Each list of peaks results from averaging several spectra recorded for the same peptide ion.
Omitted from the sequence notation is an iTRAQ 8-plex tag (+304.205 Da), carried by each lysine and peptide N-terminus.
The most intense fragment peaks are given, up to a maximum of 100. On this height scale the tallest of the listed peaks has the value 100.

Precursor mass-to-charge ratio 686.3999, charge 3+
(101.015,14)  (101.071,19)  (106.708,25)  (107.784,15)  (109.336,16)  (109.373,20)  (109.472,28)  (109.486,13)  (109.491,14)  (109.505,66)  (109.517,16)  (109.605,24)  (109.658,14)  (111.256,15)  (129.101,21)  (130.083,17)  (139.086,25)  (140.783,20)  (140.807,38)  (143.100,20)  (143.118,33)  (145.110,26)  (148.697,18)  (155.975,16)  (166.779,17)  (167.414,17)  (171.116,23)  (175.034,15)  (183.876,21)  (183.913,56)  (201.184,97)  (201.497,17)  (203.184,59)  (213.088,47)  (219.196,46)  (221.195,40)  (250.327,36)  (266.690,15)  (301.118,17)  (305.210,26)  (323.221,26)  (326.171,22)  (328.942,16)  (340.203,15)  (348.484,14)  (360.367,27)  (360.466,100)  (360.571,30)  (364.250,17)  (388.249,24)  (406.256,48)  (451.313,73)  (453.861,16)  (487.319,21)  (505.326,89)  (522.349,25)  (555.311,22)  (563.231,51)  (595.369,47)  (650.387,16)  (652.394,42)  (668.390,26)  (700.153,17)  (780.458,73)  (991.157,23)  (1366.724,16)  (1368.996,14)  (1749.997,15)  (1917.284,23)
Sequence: TVFQVDQGLGIGSK - strong, 90%
Modifications: only the fixed ones | Monoisotopic mass: 2056.1778 Da | Matched intensity: 22%
Assignments:
mz,ion
101.07,imm(Q)
305.21,whole tag
406.26,b1
451.31,y1
487.32,b2-H2O
505.33,b2
595.37,y3
652.39,b3
780.46,b4

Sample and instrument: The sample under study is from Arabidopsis thaliana. MS2 fragmentation method: HCD.